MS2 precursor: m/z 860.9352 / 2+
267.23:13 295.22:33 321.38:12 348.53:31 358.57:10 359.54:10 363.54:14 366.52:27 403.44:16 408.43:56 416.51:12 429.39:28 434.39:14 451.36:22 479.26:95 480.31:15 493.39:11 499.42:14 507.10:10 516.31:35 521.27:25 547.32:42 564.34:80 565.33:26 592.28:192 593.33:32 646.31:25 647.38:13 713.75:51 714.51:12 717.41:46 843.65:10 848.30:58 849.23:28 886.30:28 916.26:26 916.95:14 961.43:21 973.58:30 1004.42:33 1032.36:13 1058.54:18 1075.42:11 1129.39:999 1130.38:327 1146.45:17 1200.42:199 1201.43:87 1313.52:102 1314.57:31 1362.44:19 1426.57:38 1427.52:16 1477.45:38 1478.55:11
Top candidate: YMILAPAIMAAESDPK, 99%
Modified residues: none
Calculated mass: 1719.8576 Da
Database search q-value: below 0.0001
Source protein: Myosin heavy chain, muscle (BEMITA_LOCUS1370, A0A9P0A0Z4)
Species: Bemisia tabaci
Observed mass: 1719.856 Da
Annotated peaks: y(6) = 646.31, y(7) +A = 717.41, y(8) +M = 848.30, y(9) +I = 961.43, y(11) +PA = 1129.39, y(12) +A = 1200.42, y(13) +L = 1313.52, y(14) +I = 1426.57, y(14)^2 = 713.75, b(2) +YM = 295.22, b(4) +IL = 521.27, b(5) +A = 592.28, b(9) = 1004.42, b(14) = 1477.45, a(5) = 564.34, b(5) M+1 = 593.33, y(6) M+1 = 647.38, y(8) M+1 = 849.23, y(11) M+1 = 1130.38, y(12) M+1 = 1201.43, y(13) M+1 = 1314.57, y(14) M+1 = 1427.52, b(14) M+1 = 1478.55

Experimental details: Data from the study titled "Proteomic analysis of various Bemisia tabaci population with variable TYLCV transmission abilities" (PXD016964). Source species: Bemisia tabaci. Recorded for this sample: material: whole adult insects; medium: cotton seedlings. Cleaved with trypsin. MS instrument: LTQ Orbitrap Velos. Fragment m/z values are accurate only to about 0.5.